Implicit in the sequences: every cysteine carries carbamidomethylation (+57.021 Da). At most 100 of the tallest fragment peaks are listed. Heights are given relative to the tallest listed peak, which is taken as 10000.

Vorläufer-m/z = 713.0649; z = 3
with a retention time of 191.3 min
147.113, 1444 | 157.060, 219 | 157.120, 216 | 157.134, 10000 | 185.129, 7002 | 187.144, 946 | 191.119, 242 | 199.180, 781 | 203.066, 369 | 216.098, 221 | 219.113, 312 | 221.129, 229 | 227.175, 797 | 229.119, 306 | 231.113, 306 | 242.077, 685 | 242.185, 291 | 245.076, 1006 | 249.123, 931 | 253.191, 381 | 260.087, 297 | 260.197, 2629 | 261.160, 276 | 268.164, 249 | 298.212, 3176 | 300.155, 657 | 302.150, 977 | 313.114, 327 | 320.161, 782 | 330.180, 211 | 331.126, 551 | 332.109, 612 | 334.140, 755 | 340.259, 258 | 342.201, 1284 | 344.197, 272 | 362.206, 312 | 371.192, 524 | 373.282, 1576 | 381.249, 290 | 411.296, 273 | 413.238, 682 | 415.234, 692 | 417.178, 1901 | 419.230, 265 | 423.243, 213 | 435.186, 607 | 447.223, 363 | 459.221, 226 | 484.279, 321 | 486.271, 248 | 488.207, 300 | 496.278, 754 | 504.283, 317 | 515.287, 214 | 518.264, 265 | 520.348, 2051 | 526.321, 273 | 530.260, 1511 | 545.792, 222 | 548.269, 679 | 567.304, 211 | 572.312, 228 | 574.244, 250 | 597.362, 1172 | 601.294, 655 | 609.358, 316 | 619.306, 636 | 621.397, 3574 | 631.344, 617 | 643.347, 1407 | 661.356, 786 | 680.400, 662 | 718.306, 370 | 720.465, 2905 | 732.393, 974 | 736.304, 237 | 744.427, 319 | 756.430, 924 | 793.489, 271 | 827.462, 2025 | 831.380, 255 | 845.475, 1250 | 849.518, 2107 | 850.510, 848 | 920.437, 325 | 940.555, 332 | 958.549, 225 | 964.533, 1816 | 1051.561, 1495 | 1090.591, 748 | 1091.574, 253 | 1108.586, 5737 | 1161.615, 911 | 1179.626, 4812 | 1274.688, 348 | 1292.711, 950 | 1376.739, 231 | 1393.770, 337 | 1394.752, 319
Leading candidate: AILLDAFTIAGSDEVTFILK
Confidence: 99%
Chemical formula: C100H161N21O30
Monoisotopic mass: 2136.1718 Da
Precursor mass error: +0.5 ppm
Explained intensity: 75%
Backbone bonds with an ion: 17 of 19
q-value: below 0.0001
Taxon: Nematostella vectensis
Neutral mass: 2136.173 Da
Stretches of unproven order: A1-I2, D13-E14
What each peak is: 147.113 is y1, 157.134 is a2, 185.129 is b2, 187.144 is y3++, 191.119 is internal AF-CO, 199.180 is internal IL-CO, 203.066 is internal SD, 216.098 is internal AGS, 219.113 is internal AF, 221.129 is internal FT-CO, 227.175 is internal IL, 229.119 is internal LD, 231.113 is internal FT-H2O, 242.077 is internal GSD-H2O, 242.185 is y2-H2O, 245.076 is internal DE, 249.123 is internal FT, 260.087 is internal GSD, 260.197 is y2, 261.160 is internal FI, 298.212 is b3, 300.155 is internal LDA, 302.150 is internal AFT-H2O, 320.161 is internal AFT, 331.126 is internal AGSD, 332.109 is internal SDE, 334.140 is internal DAF, 340.259 is internal ILL, 342.201 is internal LLD, 344.197 is internal FTI-H2O, 362.206 is internal FTI, 373.282 is y3, 411.296 is b4, 413.238 is internal LLDA, 435.186 is internal DAFT, 447.223 is internal LDAF, 520.348 is y4, 526.321 is b5, 545.792 is y10-H2O++, 597.362 is b6, 621.397 is y5, 720.465 is y6, 744.427 is b7, 827.462 is b8-H2O, 845.475 is b8, 940.555 is b9-H2O, 964.533 is y8, 1051.561 is y9, 1108.586 is y10, 1161.615 is y11-H2O, 1179.626 is y11, 1274.688 is y12-H2O, 1292.711 is y12, 1376.739 is y13-NH3, 1393.770 is y13

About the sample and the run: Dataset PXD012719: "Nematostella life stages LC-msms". Source species: Nematostella vectensis. Protease used: trypsin. Instrument = Q Exactive; fragmentation = HCD.